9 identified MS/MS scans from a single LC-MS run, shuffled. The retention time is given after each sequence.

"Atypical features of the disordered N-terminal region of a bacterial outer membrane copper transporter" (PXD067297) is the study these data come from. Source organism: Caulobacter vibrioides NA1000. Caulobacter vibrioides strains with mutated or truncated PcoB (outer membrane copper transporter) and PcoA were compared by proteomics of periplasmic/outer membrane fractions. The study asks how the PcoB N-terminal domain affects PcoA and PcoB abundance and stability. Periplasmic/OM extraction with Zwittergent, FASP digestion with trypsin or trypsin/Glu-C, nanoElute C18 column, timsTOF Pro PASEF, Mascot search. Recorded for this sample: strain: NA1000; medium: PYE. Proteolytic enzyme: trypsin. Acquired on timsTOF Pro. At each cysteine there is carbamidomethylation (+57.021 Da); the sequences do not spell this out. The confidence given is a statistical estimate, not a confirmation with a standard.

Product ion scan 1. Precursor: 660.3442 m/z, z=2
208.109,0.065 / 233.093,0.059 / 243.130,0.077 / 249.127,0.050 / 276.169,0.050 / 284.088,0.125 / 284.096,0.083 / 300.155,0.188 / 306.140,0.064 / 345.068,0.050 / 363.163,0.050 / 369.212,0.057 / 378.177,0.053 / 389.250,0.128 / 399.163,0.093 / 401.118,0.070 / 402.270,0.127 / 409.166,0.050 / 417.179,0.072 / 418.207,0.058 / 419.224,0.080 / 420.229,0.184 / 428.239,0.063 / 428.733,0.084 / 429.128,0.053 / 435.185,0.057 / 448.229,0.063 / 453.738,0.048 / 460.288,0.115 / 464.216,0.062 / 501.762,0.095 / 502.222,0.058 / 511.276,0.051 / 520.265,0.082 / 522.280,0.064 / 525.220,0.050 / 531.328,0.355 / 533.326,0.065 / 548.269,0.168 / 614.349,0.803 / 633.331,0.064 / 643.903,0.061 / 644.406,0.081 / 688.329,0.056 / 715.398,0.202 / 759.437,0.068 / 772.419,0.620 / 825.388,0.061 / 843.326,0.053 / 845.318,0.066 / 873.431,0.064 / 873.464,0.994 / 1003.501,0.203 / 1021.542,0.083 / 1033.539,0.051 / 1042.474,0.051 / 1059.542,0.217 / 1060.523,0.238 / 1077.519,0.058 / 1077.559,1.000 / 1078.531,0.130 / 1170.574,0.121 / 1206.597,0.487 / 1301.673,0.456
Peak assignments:
mz,ion
243.130,b2
300.155,b3
363.163,int. GFTG
402.270,y4
435.185,int. Q(deam)GFT
501.762,y10-H2O^2+
548.269,b5
614.349,y6
688.329,b7-H2O
715.398,y7
772.419,y8
873.464,y9
1003.501,y10-NH3
1059.542,y11-H2O
1060.523,y11-NH3
1077.559,y11
1206.597,y12
Likeliest peptide: IQ(deam)GFTGTPDAIAK, firm, 99%
Recorded at 29.8 min

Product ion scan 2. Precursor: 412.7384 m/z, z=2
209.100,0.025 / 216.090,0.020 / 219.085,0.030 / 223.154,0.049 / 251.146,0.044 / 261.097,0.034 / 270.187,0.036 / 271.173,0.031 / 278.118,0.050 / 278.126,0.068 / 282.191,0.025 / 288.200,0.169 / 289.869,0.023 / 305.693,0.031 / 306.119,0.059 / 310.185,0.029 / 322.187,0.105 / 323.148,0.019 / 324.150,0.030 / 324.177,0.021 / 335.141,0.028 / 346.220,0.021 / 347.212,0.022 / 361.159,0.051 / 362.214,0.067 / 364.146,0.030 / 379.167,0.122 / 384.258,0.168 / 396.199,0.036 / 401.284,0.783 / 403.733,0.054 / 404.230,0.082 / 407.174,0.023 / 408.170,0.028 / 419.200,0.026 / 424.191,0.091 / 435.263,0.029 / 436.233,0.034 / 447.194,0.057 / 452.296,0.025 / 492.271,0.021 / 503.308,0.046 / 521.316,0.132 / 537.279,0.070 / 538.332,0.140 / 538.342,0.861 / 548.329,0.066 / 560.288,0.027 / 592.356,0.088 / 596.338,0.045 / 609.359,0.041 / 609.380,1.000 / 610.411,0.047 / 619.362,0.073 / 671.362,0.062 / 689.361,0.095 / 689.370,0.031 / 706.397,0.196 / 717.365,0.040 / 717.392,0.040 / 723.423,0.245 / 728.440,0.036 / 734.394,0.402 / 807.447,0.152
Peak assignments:
mz,ion
209.100,int. AH
271.173,y2-NH3
288.200,y2
322.187,int. AHL
362.214,y6^2+
384.258,y3-NH3
396.199,a4
401.284,y3
403.733,precursor-H2O^2+
404.230,precursor-NH3^2+
424.191,b4
521.316,y4-NH3
537.279,b5
538.342,y4
592.356,y5-NH3
609.380,y5
706.397,y6-NH3
723.423,y6
Likeliest peptide: TNAHLLR, firm, 99%
Recorded at 16.6 min

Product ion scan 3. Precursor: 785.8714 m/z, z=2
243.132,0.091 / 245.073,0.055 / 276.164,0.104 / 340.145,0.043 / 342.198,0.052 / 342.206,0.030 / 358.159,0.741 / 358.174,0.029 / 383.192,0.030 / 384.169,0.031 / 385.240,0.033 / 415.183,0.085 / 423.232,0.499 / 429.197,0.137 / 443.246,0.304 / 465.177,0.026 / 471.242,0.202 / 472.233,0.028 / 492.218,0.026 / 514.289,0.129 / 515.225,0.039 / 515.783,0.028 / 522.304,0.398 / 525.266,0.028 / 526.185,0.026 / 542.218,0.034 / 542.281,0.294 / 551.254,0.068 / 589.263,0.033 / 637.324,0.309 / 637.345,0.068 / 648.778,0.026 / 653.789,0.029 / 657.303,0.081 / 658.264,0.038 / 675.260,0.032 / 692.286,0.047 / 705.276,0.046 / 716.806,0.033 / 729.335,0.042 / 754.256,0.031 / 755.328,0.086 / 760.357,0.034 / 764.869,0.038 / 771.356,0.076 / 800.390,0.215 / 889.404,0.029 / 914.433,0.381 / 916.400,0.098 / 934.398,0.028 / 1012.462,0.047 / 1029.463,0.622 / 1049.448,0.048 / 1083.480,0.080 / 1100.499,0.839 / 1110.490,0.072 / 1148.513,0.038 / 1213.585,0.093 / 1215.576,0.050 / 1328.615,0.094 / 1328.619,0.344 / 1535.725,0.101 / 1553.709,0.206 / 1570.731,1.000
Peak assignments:
mz,ion
243.132,b2
276.164,y2
340.145,b3-H2O
358.159,b3
415.183,int. DLAD
423.232,y3
429.197,int. EDLA
443.246,a4
471.242,b4
514.289,a5
515.225,y8^2+
522.304,y4
542.281,b5
637.324,y5
657.303,b6
729.335,y12^2+
771.356,b7
800.390,y6
914.433,y7
916.400,b8-H2O
934.398,b8
1029.463,y8
1049.448,b9
1083.480,y9-NH3
1100.499,y9
1148.513,b10
1213.585,y10
1328.615,y11
1570.731,precursor
Likeliest peptide: LEDLADNYDVFTR, firm, 99%
Recorded at 39.7 min

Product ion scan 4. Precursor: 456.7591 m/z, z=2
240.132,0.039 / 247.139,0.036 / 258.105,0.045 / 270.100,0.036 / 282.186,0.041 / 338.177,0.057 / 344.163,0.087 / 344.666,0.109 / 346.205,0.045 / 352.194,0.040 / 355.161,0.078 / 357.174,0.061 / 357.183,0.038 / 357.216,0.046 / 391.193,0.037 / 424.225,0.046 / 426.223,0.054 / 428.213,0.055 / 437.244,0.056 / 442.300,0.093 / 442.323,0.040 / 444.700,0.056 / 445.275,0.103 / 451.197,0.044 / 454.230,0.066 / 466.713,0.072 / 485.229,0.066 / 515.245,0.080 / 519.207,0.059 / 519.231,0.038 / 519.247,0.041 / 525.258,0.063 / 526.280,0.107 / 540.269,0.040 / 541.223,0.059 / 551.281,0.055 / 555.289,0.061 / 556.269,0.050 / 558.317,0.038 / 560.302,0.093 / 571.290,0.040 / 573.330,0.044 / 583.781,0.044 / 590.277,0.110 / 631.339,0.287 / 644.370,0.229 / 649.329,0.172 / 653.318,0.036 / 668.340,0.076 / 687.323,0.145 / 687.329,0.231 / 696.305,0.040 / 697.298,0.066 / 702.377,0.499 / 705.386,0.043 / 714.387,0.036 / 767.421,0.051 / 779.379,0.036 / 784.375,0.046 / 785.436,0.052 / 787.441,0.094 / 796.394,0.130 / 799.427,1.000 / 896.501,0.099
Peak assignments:
mz,ion
240.132,int. PAA
346.205,y3
355.161,int. PAAD
357.174,int. AADV
445.275,y4
454.230,int. PAADV
560.302,y5
631.339,y6
702.377,y7
799.427,y8
Likeliest peptide: IPAADVAQK, firm, 99%
Recorded at 18.2 min

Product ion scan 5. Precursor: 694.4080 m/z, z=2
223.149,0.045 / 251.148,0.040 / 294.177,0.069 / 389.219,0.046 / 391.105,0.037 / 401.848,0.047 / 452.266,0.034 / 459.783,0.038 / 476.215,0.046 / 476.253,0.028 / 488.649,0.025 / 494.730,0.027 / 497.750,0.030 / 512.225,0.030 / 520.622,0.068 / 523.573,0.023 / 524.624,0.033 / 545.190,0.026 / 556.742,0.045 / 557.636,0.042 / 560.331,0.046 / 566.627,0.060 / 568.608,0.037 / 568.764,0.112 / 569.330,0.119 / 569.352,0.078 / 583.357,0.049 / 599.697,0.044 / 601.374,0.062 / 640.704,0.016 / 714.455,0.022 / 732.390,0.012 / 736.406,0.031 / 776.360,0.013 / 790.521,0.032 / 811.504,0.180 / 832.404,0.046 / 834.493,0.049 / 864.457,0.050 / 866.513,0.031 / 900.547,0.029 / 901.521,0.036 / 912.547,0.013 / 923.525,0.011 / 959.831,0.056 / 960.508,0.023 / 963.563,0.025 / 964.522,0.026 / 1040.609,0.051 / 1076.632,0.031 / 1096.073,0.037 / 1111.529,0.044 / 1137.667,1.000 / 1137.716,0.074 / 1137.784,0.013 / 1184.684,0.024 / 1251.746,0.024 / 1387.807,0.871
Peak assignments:
mz,ion
251.148,b2
389.219,y3
476.253,b4
560.331,y10-H2O^2+
569.330,y10^2+
583.357,y5-H2O
601.374,y5
714.455,y6
811.504,y7
900.547,b8
912.547,y8
1040.609,y9
1137.667,y10
1387.807,precursor
Likeliest peptide: HLPQTPLLVVDR, firm, 99%
Recorded at 36.1 min

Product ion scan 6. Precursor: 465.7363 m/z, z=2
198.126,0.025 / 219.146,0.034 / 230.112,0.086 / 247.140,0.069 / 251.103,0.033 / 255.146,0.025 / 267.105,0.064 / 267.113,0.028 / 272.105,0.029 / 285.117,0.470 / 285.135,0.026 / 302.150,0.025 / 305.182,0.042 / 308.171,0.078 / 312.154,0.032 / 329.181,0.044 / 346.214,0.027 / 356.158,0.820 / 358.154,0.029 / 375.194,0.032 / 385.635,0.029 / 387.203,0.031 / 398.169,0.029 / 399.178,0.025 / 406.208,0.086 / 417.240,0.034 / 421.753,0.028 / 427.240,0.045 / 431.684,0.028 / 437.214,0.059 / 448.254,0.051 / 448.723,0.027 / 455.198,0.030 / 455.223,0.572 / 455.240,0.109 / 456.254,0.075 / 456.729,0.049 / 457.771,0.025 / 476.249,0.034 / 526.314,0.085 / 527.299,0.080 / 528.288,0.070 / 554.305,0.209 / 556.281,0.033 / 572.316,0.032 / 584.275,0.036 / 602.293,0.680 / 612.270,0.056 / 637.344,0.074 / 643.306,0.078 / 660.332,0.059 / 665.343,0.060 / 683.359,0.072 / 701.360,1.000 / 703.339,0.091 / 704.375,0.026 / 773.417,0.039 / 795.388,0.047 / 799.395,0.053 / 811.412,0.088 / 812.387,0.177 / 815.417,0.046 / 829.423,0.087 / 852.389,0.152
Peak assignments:
mz,ion
230.112,b2
267.105,y2-H2O
285.117,y2
308.171,int. VAH
312.154,b3-NH3
329.181,b3
346.214,int. VFV
356.158,y3
406.208,y7-H2O^2+
437.214,y4-H2O
448.254,a4
455.223,y4
455.240,int. FVAH
456.729,precursor-H2O^2+
476.249,b4
584.275,y5-H2O
602.293,y5
683.359,y6-H2O
701.360,y6
811.412,y7-H2O
812.387,y7-NH3
829.423,y7
Likeliest peptide: TQVFVAHE, firm, 99%
Recorded at 22.6 min

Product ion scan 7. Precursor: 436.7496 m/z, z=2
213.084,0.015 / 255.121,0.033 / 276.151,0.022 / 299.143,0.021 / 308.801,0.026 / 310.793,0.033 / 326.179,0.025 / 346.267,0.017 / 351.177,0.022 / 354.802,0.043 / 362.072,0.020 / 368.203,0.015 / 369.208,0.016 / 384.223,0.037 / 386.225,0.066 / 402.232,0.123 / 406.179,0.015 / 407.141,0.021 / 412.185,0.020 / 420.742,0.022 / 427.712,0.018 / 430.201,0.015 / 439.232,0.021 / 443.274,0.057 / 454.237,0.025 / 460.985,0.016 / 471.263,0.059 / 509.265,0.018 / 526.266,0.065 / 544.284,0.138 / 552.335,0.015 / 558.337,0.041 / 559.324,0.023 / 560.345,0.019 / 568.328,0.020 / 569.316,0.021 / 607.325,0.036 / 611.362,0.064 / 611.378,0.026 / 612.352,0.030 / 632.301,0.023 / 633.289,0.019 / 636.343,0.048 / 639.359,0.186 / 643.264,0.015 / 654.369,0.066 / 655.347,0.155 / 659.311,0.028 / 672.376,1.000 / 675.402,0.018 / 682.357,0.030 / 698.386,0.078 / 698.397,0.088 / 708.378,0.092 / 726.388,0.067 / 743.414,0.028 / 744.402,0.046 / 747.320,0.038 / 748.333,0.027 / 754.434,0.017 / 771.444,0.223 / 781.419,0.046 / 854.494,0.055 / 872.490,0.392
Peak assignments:
mz,ion
276.151,b5-NH3^2+
368.203,int. NRP
384.223,y4-H2O
386.225,y7^2+
402.232,y4
443.274,a4
454.237,b4-NH3
471.263,b4
558.337,y5
568.328,b5
611.362,a6
639.359,b6
654.369,y6-H2O
655.347,y6-NH3
672.376,y6
708.378,b7-H2O
726.388,b7
771.444,y7
872.490,precursor
Likeliest peptide: TVNRPASK, firm, 99%
Recorded at 9.6 min

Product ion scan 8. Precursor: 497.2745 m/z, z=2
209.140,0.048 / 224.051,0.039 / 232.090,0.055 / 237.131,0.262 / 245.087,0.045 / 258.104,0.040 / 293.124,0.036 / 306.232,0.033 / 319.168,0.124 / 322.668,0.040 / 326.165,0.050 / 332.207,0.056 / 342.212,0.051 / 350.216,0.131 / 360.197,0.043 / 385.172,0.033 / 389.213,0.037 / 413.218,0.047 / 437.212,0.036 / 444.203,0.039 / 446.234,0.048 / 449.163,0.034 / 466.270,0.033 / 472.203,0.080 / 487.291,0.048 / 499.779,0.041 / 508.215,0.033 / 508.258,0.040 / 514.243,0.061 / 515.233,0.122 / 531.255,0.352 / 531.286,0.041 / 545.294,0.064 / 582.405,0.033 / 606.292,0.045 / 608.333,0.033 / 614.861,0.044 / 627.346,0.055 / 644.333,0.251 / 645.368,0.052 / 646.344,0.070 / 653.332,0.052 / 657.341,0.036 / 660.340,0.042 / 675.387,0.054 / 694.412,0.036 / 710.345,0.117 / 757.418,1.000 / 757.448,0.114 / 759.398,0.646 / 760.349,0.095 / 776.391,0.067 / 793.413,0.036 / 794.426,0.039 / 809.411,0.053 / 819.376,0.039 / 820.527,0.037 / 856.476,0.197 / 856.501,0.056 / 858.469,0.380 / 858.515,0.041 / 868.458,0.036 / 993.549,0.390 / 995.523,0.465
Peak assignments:
mz,ion
209.140,a2
237.131,b2
319.168,y3
322.668,y6^2+
332.207,b3-H2O
350.216,b3
531.255,y5
644.333,y6
675.387,b6
757.418,y7
856.501,y8
993.549,precursor
Likeliest peptide: HVLLPDGSR, firm, 98%
Recorded at 21.2 min

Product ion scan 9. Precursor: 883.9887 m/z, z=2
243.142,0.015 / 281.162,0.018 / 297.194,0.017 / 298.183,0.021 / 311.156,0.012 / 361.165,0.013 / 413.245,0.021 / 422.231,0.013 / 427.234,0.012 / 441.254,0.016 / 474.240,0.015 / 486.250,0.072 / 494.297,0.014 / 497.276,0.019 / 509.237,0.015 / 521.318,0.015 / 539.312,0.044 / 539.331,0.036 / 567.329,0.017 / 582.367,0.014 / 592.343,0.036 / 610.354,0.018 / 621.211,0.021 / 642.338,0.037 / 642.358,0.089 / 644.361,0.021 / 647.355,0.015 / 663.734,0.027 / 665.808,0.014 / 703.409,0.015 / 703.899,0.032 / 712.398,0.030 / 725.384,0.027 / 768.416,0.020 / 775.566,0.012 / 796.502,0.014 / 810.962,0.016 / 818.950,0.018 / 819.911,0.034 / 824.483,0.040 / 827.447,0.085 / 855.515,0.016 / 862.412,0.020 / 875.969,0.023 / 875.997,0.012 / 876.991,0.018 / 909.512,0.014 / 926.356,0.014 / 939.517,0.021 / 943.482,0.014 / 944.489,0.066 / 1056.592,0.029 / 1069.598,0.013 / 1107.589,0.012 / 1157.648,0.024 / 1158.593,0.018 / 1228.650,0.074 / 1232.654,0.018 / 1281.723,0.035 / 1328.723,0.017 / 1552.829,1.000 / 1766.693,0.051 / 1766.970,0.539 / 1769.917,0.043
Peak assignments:
mz,ion
486.250,y4
521.318,b6-H2O
539.312,b6
592.343,b7-H2O
610.354,b7
642.358,y5
768.416,y15-NH3^2+
824.483,b9
827.447,y16^2+
939.517,b10
943.482,y8
1107.589,b12-H2O
1228.650,y11
1281.723,b13
1552.829,y15
1766.970,precursor
Likeliest peptide: ITPGAVATLDSVRPQIE, firm, 99%
Recorded at 40.8 min